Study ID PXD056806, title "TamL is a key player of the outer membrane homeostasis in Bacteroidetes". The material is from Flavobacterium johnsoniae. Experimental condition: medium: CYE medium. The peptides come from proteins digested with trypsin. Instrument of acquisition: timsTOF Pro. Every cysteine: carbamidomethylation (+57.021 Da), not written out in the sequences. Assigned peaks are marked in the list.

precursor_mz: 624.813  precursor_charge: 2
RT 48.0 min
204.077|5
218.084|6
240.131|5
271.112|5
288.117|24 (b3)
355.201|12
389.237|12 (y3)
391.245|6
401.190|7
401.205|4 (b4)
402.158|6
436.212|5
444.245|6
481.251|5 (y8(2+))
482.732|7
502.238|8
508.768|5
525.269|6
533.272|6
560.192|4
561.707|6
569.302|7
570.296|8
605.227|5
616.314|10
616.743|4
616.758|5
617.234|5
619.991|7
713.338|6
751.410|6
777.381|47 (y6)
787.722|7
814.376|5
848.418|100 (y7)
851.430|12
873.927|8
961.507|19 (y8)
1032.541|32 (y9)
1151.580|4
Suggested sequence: TDAIACEVLEK
Confidence: near certain, 99%
Elemental formula: C52H89N13O20S
Monoisotopic mass: 1247.6068 Da
Backbone bonds with an ion: 5 of 10
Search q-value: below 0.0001
Protein: Urocanate hydratase (hutU, A5FIN3)
Residues: 455-465
Precursor neutral mass: 1247.611 Da
Order taken from the database: T1-D2, C6-V8, L9-K11